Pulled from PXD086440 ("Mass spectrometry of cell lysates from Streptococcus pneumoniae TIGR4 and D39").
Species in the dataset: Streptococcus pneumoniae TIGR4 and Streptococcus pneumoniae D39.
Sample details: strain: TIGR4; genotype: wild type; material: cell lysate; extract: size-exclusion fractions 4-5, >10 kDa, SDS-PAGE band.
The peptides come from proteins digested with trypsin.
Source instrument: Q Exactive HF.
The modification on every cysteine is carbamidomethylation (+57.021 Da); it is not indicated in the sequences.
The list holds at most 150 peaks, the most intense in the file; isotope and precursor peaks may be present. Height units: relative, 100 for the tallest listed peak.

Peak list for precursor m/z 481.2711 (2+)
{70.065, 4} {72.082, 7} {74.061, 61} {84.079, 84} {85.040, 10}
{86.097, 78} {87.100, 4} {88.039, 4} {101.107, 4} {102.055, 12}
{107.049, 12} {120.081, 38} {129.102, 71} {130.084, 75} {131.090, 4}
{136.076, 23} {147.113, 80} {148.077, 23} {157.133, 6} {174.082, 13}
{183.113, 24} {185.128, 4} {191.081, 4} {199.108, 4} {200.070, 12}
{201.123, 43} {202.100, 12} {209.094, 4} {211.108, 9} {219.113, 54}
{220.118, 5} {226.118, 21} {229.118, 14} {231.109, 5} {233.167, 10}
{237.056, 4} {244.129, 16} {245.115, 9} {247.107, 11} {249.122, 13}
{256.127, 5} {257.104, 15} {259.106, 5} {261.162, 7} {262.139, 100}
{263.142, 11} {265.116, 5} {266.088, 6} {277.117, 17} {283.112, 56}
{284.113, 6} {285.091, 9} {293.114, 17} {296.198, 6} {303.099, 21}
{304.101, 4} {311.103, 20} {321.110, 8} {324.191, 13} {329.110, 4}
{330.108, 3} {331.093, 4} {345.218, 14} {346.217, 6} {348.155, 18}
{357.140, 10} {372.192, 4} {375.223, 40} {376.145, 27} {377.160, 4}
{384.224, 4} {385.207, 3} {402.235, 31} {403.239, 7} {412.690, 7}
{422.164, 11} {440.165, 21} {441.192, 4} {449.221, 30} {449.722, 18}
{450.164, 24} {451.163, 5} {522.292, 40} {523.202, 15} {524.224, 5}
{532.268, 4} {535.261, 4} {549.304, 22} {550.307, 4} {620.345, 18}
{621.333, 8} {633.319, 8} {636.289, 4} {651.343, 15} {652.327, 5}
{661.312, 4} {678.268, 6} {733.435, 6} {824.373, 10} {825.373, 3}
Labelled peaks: 147.11 y1 | 345.22 y3 | 402.24 y4 | 549.30 y5 | 620.35 y6 | 733.44 y7 | 229.12 b2 | 129.10 y1-H2O | 130.08 y1-NH3 | 384.22 y4-H2O | 385.21 y4-NH3 | 532.27 y5-NH3 | 211.11 b2-H2O | 324.19 b3-H2O | 102.06 a1 | 201.12 a2 | 70.07 imm. P | 72.08 imm. V | 74.06 imm. T | 86.10 imm. L/I | 101.11 imm. K | 120.08 imm. F | 87.10 imm. L/I iso1 | 403.24 y4 iso1 | 550.31 y5 iso1
First choice: EVIAFGPTK
Confidence: secure, 99%
Competing matches: none in contention
PTMs: none
Intensity explained: 37%
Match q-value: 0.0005
Organism: Streptococcus pneumoniae
Observed mass: 960.528 Da